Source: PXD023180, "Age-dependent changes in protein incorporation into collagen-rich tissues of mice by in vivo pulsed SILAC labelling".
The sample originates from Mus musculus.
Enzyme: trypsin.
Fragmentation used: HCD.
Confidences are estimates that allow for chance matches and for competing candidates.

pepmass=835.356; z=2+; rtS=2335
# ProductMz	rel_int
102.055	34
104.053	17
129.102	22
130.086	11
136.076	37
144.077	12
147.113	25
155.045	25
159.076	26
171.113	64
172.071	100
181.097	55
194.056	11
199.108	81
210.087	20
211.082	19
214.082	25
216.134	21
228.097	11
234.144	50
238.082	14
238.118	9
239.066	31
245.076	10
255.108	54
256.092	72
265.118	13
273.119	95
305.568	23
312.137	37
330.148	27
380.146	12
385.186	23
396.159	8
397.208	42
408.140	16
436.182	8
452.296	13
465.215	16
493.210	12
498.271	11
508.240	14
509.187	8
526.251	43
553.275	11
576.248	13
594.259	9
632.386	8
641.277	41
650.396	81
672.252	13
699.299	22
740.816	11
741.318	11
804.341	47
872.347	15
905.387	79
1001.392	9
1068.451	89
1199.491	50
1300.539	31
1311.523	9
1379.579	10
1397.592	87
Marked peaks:
  147.113 y1 +K
  234.144 y2 +S
  397.208 y3 +Y
  526.251 y4 +E
  641.277 y5 +D
  804.341 y6 +Y
  905.387 y7 +T
  1068.451 y8 +Y
  1199.491 y9 +M
  1300.539 y10 +T
  1397.592 y11 +P
  699.299 y11++
  172.071 b2 +NG
  273.119 b3 +T
  129.102 y1-H2O
  130.086 y1-NH3
  216.134 y2-H2O
  508.240 y4-H2O
  1379.579 y11-H2O
  740.816 y12-H2O++
  155.045 b2-NH3
  255.108 b3-H2O
  256.092 b3-NH3
  144.077 a2
  159.076 internal GT
  171.113 internal TP-CO
  181.097 internal TP-H2O
  199.108 internal TP
  245.076 internal DE
  265.118 internal YT
  312.137 internal PTM-H2O
  330.148 internal PTM
  380.146 internal TYD
  396.159 internal TMY
  408.140 internal YDE
  493.210 internal PTMY
  509.187 internal TYDE
  594.259 internal PTMYT
  102.055 imm. E
  104.053 imm. M
  136.076 imm. Y
  741.318 y12-H2O++ iso1
Top hit: NGTPTMYTYDEYSK (0.99)
Cleavages seen: 12 of 13 | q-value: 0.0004 | Protein match: Collagen alpha-1(X) chain (Col10a1, Q05306) | Protein positions: 617-630 | Protein's organism: Mus musculus | Stretches of unproven order: N1-G2